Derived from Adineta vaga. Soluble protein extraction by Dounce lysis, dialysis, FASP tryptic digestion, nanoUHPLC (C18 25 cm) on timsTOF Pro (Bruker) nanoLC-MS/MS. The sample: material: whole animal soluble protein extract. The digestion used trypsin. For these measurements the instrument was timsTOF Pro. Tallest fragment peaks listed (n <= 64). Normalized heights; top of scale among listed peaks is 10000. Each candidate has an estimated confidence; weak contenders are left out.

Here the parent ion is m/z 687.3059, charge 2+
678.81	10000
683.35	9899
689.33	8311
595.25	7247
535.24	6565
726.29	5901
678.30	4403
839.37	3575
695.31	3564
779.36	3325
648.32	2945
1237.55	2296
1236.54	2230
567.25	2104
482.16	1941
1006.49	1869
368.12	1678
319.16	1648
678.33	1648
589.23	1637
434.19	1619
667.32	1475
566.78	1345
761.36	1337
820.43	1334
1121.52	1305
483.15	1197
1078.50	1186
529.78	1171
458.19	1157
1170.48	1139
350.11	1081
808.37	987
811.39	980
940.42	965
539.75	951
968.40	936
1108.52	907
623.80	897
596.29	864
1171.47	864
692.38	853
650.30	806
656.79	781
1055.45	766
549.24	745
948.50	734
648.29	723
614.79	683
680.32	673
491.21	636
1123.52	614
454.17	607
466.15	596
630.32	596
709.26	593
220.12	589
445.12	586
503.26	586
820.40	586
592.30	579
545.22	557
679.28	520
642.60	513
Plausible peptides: {"HDDNIMITDDGK": 0.99}
Explained intensity: 48%
Cleavages seen: 10 of 11
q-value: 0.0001
Ions assigned: 319.16 y3, 350.11 b3-H2O, 368.12 b3, 434.19 y4, 454.17 a4, 458.19 internal DDNI, 482.16 b4, 535.24 y5, 567.25 a5, 595.25 b5, 648.32 y6, 678.30 p-H2O++, 709.26 b6-NH3, 726.29 b6, 761.36 y7-H2O, 779.36 y7, 839.37 b7, 940.42 b8, 1006.49 y9, 1055.45 b9, 1121.52 y10, 1170.48 b10, 1236.54 y11, 1237.55 y11 iso1